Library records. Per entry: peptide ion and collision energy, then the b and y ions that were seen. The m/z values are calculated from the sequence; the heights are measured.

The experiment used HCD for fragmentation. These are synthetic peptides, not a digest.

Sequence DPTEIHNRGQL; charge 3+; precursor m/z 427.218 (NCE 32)
(132.102 22) y1
(213.087 21) b2
(260.160 1) y2
(314.135 5) b3
(317.182 1) y3
(362.696 95) y6²⁺
(419.238 53) y7²⁺
(443.177 3) b4
(473.283 14) y4
(483.759 15) y8²⁺
(534.283 91) y9²⁺
(556.261 1) b5
(582.810 15) y10²⁺
(587.326 100) y5
(724.385 91) y6
(837.469 31) y7
(966.512 8) y8
(1067.559 4) y9

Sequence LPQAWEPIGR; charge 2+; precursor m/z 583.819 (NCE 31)
(175.119 44) y1
(211.144 29) b2
(232.140 9) y2
(339.203 12) b3
(410.240 14) b4
(442.277 44) y4
(527.277 100) y9²⁺
(571.320 21) y5
(757.399 36) y6
(828.436 56) y7
(956.495 19) y8
(1053.548 10) y9

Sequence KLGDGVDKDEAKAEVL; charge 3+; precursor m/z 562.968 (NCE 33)
(132.102 100) y1
(231.170 53) y2
(242.186 22) b2
(299.208 8) b3
(360.213 2) y3
(414.235 40) b4
(431.250 2) y4
(464.740 26) b9²⁺
(501.777 11) y9²⁺
(529.262 20) b10²⁺
(564.780 35) b11²⁺
(570.325 28) b6
(628.828 34) b12²⁺
(630.382 17) y6
(637.335 15) y12²⁺
(664.346 26) b13²⁺
(685.352 48) b7
(694.849 3) y13²⁺
(723.360 39) y14²⁺
(728.868 66) b14²⁺
(759.425 12) y7
(778.402 29) b15²⁺
(779.902 30) y15²⁺
(813.446 8) b8
(874.452 16) y8
(928.473 3) b9
(1002.547 4) y9
(1057.516 4) b10
(1117.573 4) y10
(1128.553 9) b11

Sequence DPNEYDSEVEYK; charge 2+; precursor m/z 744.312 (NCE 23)
(147.113 11) y1
(213.087 18) b2
(310.176 33) y2
(327.130 15) b3
(439.219 23) y3
(456.173 68) b4
(538.287 14) y4
(619.236 22) b5
(638.272 18) y10²⁺
(667.330 6) y5
(686.799 44) y11²⁺
(734.263 11) b6
(754.362 23) y6
(821.295 3) b7
(869.389 55) y7
(950.337 7) b8
(1032.452 100) y8
(1049.406 9) b9
(1161.495 30) y9
(1178.448 11) b10
(1275.538 17) y10
(1341.512 3) b11

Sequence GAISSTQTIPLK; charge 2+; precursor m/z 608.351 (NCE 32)
(129.066 5) b2
(147.113 18) y1
(242.150 17) b3
(260.197 7) y2
(329.182 9) b4
(357.250 100) y3
(400.747 1) y7²⁺
(416.214 1) b5
(470.334 7) y4
(487.779 1) y9²⁺
(517.262 1) b6
(571.381 7) y5
(699.440 10) y6
(746.368 2) b8
(800.488 25) y7
(859.452 2) b9
(887.520 28) y8
(974.552 59) y9
(1087.636 3) y10

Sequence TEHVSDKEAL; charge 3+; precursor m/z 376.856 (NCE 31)
(132.102 100) y1
(203.139 35) y2
(368.156 85) b3
(449.735 18) y8²⁺
(460.277 15) y4
(575.304 15) y5
(662.336 49) y6
(669.284 15) b6
(761.404 16) y7

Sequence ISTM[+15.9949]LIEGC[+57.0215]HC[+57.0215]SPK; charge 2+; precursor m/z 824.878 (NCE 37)
(147.113 12) y1
(201.123 7) b2
(244.166 49) y2
(302.171 7) b3
(331.198 25) y3
(449.206 35) b4
(491.228 33) y4
(628.287 30) y5
(788.318 21) y6
(845.339 69) y7
(974.382 100) y8
(1087.466 82) y9
(1200.550 39) y10

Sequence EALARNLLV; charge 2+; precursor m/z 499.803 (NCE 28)
(118.086 31) y1
(201.087 20) b2
(231.170 27) y2
(314.171 4) b3
(328.180 4) b6²⁺
(384.722 21) b7²⁺
(399.763 1) y7²⁺
(441.264 2) b8²⁺
(541.309 4) b5
(614.398 11) y5
(655.352 22) b6
(685.436 36) y6
(768.436 100) b7
(798.520 42) y7
(869.557 4) y8
(881.520 39) b8